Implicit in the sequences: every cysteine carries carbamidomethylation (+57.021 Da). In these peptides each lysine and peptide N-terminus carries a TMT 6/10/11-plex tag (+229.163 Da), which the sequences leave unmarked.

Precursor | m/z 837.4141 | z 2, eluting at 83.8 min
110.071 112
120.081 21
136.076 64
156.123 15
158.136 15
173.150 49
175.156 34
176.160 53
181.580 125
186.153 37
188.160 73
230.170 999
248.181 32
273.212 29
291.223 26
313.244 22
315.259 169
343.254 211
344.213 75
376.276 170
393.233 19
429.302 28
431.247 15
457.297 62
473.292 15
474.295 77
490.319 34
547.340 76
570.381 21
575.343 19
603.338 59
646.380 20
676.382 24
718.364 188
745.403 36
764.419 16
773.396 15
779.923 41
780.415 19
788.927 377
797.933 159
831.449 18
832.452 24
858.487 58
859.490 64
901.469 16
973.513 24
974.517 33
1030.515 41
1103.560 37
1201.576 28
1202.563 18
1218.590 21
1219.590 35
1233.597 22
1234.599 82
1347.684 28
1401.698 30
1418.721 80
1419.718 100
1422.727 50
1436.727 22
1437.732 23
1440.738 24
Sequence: IMEDIS(ph)EGNK
Reliability: 99%
Alternatives: none found
Calculated monoisotopic mass: 1672.8149 Da | Bonds covered: 9 of 9 | From protein: Uncharacterized protein (PF3D7_0918700, Q8I2W6) | Taxon: Plasmodium falciparum | Precursor neutral mass: 1672.814 Da | Order not shown by the fragments: none
Peak annotations:
230.170 whole tag
315.259 a1
343.254 b1
376.276 y1
473.292 y2-NH3
474.295 b2
490.319 y2
547.340 y3
575.343 a3
603.338 b3
676.382 y4
718.364 b4
745.403 y5-H3PO4
831.449 b5
858.487 y6-H3PO4
859.490 y6-H3PO4 isotope
973.513 y7-H3PO4
1233.597 y9-H3PO4

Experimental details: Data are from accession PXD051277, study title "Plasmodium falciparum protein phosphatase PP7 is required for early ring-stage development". The sample material stems from Plasmodium falciparum 3D7. The sample: strain: 3D7 DiCre PP7-HA:loxP; material: schizonts (saponin-lysed parasite pellet); medium: RPMI 1640 with Albumax II in human erythrocytes; extract: SMOAC phosphopeptide enrichment, basic reversed-phase fractionation; tmt channels: vehicle (DMSO) vs rapamycin-induced PP7 disruption, 5 each; fraction: fraction 4. The proteins had been digested by trypsin. The peptide ions were fragmented by HCD; the mass spectrometer was Orbitrap Eclipse.